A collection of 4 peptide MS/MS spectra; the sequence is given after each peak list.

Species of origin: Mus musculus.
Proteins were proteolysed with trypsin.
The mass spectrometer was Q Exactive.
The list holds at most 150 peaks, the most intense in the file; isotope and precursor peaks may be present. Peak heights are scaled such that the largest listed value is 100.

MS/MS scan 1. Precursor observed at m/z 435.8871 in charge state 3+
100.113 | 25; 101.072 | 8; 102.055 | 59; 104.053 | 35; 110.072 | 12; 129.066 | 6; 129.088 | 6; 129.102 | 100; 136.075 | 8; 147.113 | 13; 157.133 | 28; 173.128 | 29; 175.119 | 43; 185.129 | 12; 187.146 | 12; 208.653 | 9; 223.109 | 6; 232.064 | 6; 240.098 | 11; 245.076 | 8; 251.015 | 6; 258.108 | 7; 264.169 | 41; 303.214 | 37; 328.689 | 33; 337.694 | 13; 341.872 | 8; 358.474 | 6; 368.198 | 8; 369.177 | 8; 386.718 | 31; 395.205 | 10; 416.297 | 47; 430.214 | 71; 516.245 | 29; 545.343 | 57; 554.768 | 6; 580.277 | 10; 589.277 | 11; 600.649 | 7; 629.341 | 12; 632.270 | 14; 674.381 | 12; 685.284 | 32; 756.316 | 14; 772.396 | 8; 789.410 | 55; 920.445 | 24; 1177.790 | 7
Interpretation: KEQMN[+0.9840]EELKR (0.99)
Precursor error: +0.0 ppm
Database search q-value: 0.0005
Explained peaks:
y1: 175.119
y2: 303.214
y3: 416.297
y3^2+: 208.653
y4: 545.343
y5: 674.381
y5^2+: 337.694
y6: 789.410
y6^2+: 395.205
y7: 920.445
y9^2+: 589.277
b5: 632.270
y4-H2O^2+: 264.169
y5-H2O^2+: 328.689
y8-NH3^2+: 516.245
y9-H2O^2+: 580.277
b3-H2O: 368.198
b3-NH3: 369.177
parent-NH3^3+: 430.214
internal EQ-H2O: 240.098
internal N[+0.9840]E: 245.076
internal EQ: 258.108
immonium Q: 101.072
immonium E: 102.055
immonium M: 104.053

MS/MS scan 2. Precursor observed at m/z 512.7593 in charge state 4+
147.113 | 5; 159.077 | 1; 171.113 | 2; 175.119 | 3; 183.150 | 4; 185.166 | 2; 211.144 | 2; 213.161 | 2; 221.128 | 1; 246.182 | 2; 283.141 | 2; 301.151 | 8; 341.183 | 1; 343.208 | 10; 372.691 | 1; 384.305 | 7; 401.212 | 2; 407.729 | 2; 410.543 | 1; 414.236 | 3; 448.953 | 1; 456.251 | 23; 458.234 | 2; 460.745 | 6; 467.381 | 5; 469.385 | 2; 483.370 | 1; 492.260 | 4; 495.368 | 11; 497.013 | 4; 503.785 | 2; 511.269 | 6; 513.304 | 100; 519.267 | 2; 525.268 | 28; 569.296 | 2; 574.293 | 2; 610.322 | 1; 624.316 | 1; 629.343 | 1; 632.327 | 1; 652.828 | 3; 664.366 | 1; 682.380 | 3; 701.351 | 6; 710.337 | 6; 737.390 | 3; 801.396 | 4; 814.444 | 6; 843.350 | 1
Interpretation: RPHRPFEEPTGN[+0.9840]M[+15.9949]VHVK (0.90)
Precursor error: +1.1 ppm
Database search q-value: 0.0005
Explained peaks:
y1: 147.113
y2: 246.182
y5: 629.343
y6^2+: 372.691
y7: 801.396
b7^2+: 460.745
b8^2+: 525.268
b10^2+: 624.316
b11^2+: 652.828
b12^2+: 710.337
y7-CH4SO: 737.390

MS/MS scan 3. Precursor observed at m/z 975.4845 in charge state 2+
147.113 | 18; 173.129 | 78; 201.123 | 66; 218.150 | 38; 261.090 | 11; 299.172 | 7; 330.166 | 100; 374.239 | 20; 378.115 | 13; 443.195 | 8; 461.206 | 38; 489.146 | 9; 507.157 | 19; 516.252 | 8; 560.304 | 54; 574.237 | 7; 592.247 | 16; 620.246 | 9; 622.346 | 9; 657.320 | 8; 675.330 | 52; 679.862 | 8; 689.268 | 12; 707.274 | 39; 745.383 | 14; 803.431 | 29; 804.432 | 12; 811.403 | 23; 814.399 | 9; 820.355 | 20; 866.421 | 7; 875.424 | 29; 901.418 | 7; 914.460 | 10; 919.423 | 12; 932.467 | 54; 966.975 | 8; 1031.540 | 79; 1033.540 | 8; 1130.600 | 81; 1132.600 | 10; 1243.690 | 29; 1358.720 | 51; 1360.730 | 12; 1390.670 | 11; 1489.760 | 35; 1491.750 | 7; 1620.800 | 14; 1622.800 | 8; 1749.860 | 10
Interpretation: SIEMMDIVVEKN[+0.9840]GEGVAK (0.99)
Precursor error: +3.0 ppm
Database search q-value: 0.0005
Explained peaks:
y1: 147.113
y2: 218.150
y4: 374.239
y6: 560.304
y7: 675.330
y8: 803.431
y9: 932.467
y10: 1031.540
y11: 1130.600
y12: 1243.690
y12^2+: 622.346
y13: 1358.720
y13^2+: 679.862
y14: 1489.760
y14^2+: 745.383
y15: 1620.800
y16^2+: 875.424
b2: 201.123
b3: 330.166
b4: 461.206
b5: 592.247
b6: 707.274
b7: 820.355
b8: 919.423
b12: 1390.670
y7-H2O: 657.320
y9-H2O: 914.460
y16-H2O^2+: 866.421
b4-H2O: 443.195
b5-H2O: 574.237
b6-H2O: 689.268
b8-H2O: 901.418
a2: 173.129
parent-NH3^2+: 966.975
internal EM: 261.090
internal MMD: 378.115
internal EMMD: 507.157
y8 M+1: 804.432

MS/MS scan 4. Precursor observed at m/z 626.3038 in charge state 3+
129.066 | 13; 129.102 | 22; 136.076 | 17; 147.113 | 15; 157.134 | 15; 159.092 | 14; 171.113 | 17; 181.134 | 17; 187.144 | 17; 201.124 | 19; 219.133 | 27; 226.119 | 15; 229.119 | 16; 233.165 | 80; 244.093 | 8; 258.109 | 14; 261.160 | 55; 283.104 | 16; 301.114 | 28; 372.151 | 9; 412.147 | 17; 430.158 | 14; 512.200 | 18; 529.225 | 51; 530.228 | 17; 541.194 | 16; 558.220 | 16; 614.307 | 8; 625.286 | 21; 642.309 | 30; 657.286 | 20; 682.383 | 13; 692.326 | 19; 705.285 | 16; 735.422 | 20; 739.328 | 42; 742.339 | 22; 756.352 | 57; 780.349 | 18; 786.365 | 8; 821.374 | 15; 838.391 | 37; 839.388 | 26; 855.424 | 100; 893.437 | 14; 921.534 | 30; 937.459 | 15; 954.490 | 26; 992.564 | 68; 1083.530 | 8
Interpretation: LGEDNINVVEGNEQFIS (0.99)
Precursor error: +2.4 ppm
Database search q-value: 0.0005
Explained peaks:
y2: 219.133
b2: 171.113
b5: 529.225
b6: 642.309
b7: 756.352
b8: 855.424
b9: 954.490
b10: 1083.530
y2-H2O: 201.124
b5-NH3: 512.200
b7-NH3: 739.328
b8-NH3: 838.391
b9-NH3: 937.459
internal EGN-H2O: 283.104
internal EGN: 301.114
internal NEQ: 372.151
internal EGNE: 430.158
b5 M+1: 530.228
b8-NH3 M+1: 839.388